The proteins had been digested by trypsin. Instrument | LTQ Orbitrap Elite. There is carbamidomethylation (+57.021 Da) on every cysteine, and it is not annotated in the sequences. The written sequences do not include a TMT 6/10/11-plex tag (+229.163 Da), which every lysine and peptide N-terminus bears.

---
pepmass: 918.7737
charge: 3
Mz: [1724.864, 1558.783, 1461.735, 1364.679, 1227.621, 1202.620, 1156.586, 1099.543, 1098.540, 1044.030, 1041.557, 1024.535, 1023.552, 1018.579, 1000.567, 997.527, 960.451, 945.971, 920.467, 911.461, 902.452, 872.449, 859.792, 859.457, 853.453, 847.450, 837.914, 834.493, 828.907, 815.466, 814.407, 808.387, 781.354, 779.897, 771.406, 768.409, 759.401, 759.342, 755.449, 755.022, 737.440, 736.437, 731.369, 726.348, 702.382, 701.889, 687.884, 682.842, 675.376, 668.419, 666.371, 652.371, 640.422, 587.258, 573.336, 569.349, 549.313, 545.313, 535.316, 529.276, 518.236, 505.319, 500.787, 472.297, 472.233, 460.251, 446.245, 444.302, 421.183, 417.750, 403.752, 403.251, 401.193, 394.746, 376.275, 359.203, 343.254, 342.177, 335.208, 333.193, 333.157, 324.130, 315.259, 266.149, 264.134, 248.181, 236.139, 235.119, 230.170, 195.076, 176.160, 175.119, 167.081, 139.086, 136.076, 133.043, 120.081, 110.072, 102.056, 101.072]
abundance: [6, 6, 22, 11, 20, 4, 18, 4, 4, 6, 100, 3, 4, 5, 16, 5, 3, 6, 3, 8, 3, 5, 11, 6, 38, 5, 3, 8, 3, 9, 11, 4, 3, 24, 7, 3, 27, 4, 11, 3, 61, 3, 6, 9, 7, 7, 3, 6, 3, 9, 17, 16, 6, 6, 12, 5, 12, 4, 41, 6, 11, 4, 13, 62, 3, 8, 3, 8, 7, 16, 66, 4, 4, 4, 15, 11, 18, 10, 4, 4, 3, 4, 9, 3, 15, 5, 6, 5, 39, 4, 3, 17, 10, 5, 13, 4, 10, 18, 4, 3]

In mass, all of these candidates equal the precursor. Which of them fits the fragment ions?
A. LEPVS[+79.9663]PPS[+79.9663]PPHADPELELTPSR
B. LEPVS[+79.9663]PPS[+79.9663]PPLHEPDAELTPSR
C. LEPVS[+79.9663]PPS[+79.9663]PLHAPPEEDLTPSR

A: LEPVS[+79.9663]PPS[+79.9663]PPHADPELELTPSR. Matches (b and y ions) = 20 for A, 16 for B and 13 for C.

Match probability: 99%
Interpreted peaks:
- 175.119: y1
- 359.203: y3
- 460.251: y4
- 573.336: y5
- 702.382: y6
- 815.466: y7
- 1041.557: y9
- 1156.586: y10
- 1227.621: y11
- 1364.679: y12
- 682.842: y12^2+
- 1461.735: y13
- 731.369: y13^2+
- 1558.783: y14
- 779.897: y14^2+
- 960.451: y17^2+
- 343.254: b1
- 472.297: b2
- 569.349: b3
- 668.419: b4
- 342.177: y3-17
- 1023.552: y9-18
- 1024.535: y9-17
- 814.407: y15-98^2+
- 1724.864: y16-98
- 911.461: y17-98^2+
- 737.440: b5-98
- 834.493: b6-98
- 1098.540: b8-98
- 808.387: b13-98^2+
- 315.259: a1
- 444.302: a2
- 640.422: a4
- 235.119: internal-PH
- 324.130: internal-HAD
- 421.183: internal-PHAD
- 518.236: internal-PPHAD
- 102.056: immonium E
- 110.072: immonium H
- 230.170: whole tag
- 1099.543: b8-98 isotope